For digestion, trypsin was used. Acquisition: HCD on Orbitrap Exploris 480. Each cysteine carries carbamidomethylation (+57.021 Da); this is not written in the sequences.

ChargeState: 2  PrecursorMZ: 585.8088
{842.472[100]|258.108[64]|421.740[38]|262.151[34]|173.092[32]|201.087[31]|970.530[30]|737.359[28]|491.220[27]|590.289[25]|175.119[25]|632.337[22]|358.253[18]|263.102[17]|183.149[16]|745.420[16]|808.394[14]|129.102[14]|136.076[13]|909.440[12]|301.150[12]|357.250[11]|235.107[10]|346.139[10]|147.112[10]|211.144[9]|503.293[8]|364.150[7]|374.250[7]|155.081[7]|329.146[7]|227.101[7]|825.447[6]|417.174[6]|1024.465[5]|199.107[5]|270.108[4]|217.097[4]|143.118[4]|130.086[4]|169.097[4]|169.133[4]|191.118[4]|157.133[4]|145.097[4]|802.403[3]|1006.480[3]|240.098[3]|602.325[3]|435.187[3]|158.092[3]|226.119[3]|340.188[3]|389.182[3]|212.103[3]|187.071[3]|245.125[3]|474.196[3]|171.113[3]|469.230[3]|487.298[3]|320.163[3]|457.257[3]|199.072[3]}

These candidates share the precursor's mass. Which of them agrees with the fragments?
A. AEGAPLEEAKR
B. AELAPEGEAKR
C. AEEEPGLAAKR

A (AEGAPLEEAKR).

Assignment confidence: high, 99%
Annotated peaks: 175.119 [y1]; 374.250 [y3]; 503.293 [y4]; 632.337 [y5]; 745.420 [y6]; 842.472 [y7]; 421.740 [y7++]; 457.257 [y8++]; 970.530 [y9]; 201.087 [b2]; 258.108 [b3]; 329.146 [b4]; 158.092 [y1-NH3]; 825.447 [y7-NH3]; 240.098 [b3-H2O]; 173.092 [a2]; 301.150 [a4]; 169.097 [int AP]; 183.149 [int PL-CO]; 187.071 [int EG]; 211.144 [int PL]; 226.119 [int GAP]; 340.188 [int PLE]; 469.230 [int PLEE]